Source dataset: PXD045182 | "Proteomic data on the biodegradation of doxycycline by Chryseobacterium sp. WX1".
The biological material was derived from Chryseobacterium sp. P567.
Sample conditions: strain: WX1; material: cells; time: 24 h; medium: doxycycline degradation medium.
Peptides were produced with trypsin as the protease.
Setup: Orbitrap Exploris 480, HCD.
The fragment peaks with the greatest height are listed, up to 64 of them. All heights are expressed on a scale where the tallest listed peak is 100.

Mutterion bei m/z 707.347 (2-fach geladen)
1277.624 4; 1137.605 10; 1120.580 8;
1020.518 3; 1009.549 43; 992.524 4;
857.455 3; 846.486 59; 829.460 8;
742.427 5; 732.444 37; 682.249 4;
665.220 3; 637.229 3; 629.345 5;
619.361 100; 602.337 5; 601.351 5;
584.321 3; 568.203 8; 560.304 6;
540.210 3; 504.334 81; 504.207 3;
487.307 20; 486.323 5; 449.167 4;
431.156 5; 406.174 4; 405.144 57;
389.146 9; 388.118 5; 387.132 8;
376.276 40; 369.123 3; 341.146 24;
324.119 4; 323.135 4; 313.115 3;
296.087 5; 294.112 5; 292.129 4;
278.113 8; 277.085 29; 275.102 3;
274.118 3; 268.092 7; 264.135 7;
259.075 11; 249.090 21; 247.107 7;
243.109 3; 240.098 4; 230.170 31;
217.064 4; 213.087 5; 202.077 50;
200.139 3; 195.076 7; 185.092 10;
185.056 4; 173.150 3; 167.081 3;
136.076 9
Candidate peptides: {"M[Oxidation]EQYNIDQK[TMT6plex]": "99%"}
Chemical formula: C57[13C]4H97N14[15N]O21S; Calculated monoisotopic mass: 1412.6809 Da; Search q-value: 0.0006; Neutral mass: 1412.679 Da
Peak annotations: y1 (376.276), y2 (504.334), y3 (619.361), y4 (732.444), y5 (846.486), y6 (1009.549), y7 (1137.605), b2 (277.085), b3 (405.144), b4 (568.203), b5 (682.249), y2-H2O (486.323), y2-NH3 (487.307), y3-H2O (601.351), y3-NH3 (602.337), y5-NH3 (829.460), y6-NH3 (992.524), y7-NH3 (1120.580), y7-H2O++ (560.304), b2-CH4SO (213.087), b2-H2O (259.075), b3-CH4SO (341.146), b3-H2O (387.132), b3-NH3 (388.118), b4-CH4SO (504.207), b5-NH3 (665.220), a2 (249.090), a4 (540.210), internal QY-CO (264.135), internal YN (278.113), internal QY (292.129), internal QYN (406.174), Imm-Y (136.076), intact tag (230.170)